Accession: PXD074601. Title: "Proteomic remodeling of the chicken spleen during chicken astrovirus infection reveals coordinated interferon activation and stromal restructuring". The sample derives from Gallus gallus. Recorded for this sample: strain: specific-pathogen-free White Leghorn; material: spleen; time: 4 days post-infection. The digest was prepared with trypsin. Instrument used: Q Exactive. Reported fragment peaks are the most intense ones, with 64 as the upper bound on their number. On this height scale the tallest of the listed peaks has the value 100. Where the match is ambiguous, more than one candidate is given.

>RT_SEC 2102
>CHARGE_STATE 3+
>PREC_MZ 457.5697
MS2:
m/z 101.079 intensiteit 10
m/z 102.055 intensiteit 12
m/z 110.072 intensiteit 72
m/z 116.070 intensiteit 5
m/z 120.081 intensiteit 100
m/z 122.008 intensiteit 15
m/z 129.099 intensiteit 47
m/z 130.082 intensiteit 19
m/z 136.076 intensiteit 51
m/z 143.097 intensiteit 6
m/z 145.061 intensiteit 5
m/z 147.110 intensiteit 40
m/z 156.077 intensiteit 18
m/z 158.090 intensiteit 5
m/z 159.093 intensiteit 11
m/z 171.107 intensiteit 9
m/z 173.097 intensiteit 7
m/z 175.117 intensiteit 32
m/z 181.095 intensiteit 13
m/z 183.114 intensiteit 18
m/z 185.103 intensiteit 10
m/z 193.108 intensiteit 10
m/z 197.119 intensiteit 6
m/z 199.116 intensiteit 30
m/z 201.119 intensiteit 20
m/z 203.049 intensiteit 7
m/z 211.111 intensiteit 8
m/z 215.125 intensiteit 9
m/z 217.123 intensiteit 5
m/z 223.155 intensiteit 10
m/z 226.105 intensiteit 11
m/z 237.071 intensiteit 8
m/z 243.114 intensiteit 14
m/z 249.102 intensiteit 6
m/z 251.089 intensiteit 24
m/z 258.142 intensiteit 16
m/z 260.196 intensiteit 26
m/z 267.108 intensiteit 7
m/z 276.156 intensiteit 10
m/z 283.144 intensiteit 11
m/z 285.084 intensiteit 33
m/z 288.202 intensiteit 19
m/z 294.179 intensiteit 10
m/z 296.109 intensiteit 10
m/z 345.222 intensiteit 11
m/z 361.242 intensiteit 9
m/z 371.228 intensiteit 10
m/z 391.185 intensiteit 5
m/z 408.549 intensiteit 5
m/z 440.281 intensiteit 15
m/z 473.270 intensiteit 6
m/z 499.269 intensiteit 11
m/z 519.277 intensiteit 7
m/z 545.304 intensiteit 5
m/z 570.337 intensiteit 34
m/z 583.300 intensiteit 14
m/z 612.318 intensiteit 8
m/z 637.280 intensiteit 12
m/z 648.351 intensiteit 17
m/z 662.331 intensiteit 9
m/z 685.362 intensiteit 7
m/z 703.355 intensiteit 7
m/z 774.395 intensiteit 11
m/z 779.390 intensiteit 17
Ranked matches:
* FPEHELVKDEK	almost certain, 99%
Chemical formula: C62H95N15O20 | Explained intensity: 28% | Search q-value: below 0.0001 | Order taken from the database: P2-E3, H4-V7
Annotation:
120.081 immonium F
110.072 immonium H
147.110 y1
258.142 y2-H2O
102.055 immonium E
499.269 y8²⁺
276.156 y2
612.318 y10²⁺
519.277 y4
391.185 y3
408.549 y10³⁺